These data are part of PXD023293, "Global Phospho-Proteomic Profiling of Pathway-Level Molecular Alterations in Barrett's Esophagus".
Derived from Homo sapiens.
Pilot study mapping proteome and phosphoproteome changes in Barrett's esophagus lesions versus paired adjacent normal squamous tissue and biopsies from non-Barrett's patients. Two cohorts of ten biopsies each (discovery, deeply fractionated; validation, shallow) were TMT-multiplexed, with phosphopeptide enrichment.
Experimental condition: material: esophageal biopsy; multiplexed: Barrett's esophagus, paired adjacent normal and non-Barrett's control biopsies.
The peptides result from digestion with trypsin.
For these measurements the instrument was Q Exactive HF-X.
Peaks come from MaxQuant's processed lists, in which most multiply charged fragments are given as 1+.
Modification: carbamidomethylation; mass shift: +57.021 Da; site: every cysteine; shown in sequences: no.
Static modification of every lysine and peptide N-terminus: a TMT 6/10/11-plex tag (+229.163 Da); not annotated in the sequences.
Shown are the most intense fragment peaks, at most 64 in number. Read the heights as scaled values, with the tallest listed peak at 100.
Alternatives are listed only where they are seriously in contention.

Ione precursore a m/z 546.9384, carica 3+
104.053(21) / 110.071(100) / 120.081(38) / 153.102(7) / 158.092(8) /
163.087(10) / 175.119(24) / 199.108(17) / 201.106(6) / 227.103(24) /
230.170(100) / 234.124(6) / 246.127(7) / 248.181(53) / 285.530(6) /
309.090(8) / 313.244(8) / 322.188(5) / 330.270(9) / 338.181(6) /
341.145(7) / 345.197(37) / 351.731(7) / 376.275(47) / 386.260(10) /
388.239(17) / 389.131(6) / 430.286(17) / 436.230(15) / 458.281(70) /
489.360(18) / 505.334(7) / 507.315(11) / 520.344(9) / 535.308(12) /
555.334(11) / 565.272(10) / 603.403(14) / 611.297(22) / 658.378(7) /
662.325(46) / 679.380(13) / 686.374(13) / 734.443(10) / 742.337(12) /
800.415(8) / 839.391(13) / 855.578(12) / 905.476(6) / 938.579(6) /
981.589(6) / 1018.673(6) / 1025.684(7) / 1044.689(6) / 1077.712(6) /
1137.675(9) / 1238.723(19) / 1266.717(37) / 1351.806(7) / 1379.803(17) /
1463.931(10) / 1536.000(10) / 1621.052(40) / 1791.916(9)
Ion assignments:
  175.12 y1
  338.18 y2
  611.30 y4
  742.34 y5
  839.39 y6
  345.20 b1
  458.28 b2
  555.33 b3
  686.37 b4
  800.42 b5
  158.09 y1-NH3
  430.29 a2
  658.38 a4
  389.13 int PMC
  104.05 imm M
  230.17 tag ion
Putative peptide: DIPMNPMCIYR, near certain
Formula: C68[13C]4H116N17[15N]O19S3
Calculated monoisotopic mass: 1637.7931 Da
Matched intensity: 33%
Bonds covered: 9 of 10
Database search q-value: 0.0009
Organism: Homo sapiens
Precursor neutral mass: 1637.793 Da